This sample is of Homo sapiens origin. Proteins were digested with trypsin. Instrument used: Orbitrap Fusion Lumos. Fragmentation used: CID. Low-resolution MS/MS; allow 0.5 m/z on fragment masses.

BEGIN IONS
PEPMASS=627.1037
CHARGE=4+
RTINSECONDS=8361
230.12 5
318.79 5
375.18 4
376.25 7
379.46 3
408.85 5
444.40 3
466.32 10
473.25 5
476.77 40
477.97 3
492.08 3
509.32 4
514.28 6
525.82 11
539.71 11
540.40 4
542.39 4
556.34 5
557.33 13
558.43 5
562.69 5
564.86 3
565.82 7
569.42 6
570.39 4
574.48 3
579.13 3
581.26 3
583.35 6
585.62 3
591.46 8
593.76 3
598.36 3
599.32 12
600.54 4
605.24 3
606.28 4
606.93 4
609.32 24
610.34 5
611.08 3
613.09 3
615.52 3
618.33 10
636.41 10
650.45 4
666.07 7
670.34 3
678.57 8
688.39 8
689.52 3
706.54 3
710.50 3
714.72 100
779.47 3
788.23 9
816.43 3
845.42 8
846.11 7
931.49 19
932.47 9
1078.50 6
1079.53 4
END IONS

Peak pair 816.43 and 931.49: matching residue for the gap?
The step is 115.06; aspartate (D) has residue mass 115.03 and matches it.

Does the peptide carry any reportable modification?
Affirmative: a TMT 6/10/11-plex tag on the N-terminus and a TMT 6/10/11-plex tag on K17.

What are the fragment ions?
| m/z | ion |
|---|---|
| 376.25 | y1 |
| 473.25 | y2 |
| 509.32 | y6^2 |
| 666.07 | y9^2 |
| 714.72 | y10^2 |
| 476.77 | y10^3 |
| 788.23 | y11^2 |
| 525.82 | y11^3 |
| 845.42 | y12^2 |
| 557.33 | b3 |
| 816.43 | b5 |
| 931.49 | b6 |
| 466.32 | b6^2 |
| 1078.50 | b7 |
| 539.71 | b7^2 |
| 670.34 | b4-H2O |
| 558.43 | b3 13C |
| 932.47 | b6 13C |
| 1079.53 | b7 13C |

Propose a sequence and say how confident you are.
(tmt)-DVIMQDFPAEIFLQRPK(tmt)
Confidence: near certain, 99%

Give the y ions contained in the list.
y1, y2, y6, y9, y10, y11 and y12.

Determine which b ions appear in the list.
b3, b5, b6 and b7.

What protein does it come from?
Rotatin (RTTN, Q86VV8), residues 212 to 228.

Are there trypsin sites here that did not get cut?
Missed sites: 0.